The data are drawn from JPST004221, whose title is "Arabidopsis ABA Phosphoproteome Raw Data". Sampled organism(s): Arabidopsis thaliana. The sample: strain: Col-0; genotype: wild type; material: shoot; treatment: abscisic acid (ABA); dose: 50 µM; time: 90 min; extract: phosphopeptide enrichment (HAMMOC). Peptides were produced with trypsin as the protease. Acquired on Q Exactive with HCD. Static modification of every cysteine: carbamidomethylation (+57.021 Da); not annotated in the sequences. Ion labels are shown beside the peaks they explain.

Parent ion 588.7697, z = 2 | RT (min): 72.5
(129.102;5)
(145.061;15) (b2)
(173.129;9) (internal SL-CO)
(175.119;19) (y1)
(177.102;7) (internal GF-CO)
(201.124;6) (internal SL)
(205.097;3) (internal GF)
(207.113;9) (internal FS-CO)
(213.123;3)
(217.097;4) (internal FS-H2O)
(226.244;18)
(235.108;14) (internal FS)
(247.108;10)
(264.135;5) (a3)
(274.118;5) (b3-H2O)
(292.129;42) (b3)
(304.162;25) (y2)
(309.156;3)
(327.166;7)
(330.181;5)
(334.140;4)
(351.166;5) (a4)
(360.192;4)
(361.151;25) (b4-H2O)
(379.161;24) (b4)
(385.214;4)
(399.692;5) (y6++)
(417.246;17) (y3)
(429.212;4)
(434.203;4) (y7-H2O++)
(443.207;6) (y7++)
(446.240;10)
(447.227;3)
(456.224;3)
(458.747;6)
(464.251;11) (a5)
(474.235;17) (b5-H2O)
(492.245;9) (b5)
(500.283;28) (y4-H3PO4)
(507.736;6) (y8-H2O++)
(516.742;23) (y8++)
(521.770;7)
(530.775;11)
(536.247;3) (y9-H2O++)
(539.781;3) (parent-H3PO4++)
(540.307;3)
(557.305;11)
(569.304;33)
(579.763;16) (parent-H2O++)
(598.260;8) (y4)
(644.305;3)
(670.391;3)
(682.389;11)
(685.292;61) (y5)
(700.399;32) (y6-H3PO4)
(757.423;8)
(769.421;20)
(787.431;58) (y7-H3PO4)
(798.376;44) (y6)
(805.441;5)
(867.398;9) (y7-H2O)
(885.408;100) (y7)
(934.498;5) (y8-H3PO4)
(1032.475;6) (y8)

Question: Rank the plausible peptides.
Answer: SGFSLST[Phospho]IER, 0.99

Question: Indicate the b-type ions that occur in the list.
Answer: b2, b3, b4 and b5.

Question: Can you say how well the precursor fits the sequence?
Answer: +2.1 ppm, based on a calculated m/z of 588.7685.

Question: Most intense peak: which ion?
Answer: The signal at m/z 885.408 is annotated y7: the last 7 residues (SLSTIER), charge 1+.